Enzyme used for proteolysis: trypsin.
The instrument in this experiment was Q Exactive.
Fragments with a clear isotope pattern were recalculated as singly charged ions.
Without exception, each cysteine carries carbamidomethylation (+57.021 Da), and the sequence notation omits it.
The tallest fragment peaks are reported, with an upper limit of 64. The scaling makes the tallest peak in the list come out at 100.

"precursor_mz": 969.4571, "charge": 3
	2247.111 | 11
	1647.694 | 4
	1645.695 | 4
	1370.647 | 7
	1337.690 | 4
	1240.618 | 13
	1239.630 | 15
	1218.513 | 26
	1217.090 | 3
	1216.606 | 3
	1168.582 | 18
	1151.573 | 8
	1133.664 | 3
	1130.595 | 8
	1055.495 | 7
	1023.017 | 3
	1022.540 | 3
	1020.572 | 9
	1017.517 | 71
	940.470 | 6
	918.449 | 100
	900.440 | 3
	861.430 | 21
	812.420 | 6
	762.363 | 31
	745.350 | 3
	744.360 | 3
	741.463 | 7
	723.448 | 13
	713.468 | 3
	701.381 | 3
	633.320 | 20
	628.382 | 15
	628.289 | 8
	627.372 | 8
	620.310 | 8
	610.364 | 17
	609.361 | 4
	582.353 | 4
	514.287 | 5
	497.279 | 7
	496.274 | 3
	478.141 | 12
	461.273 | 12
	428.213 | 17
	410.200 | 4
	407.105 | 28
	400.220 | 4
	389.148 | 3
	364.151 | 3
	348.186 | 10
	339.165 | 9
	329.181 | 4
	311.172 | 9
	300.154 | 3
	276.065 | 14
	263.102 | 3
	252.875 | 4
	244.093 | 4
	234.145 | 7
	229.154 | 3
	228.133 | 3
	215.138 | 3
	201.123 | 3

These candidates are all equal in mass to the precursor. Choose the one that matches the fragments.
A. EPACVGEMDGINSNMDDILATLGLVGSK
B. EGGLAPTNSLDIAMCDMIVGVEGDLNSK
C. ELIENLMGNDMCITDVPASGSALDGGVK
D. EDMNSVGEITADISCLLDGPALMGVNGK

Final answer: B, EGGLAPTNSLDIAMCDMIVGVEGDLNSK. Matched ions (b and y): 1 for A, 17 for B, 1 for C and 1 for D.

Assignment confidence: confident
Annotation: 234.145: y_2+; 348.186: y_3+; 461.273: y_4+; 633.320: y_6+; 762.363: y_7+; 861.430: y_8+; 918.449: y_9+; 1017.517: y_10+; 1130.595: y_11+; 244.093: b_3+; 428.213: b_5+; 940.470: b_10+; 1055.495: b_11+; 1168.582: b_12+; 1239.630: b_13+; 1370.647: b_14+; 1645.695: b_16+; 744.360: y_7-H2O+; 900.440: y_9-H2O+; 339.165: b_4-H2O+; 410.200: b_5-H2O+; 1151.573: b_12-NH3+; 400.220: a_5+; 201.123: SL internal; 228.133: LN internal; 276.065: CD internal; 300.154: DIA internal; 407.105: MCD internal; 478.141: AMCD internal; 628.289: PTNSLD internal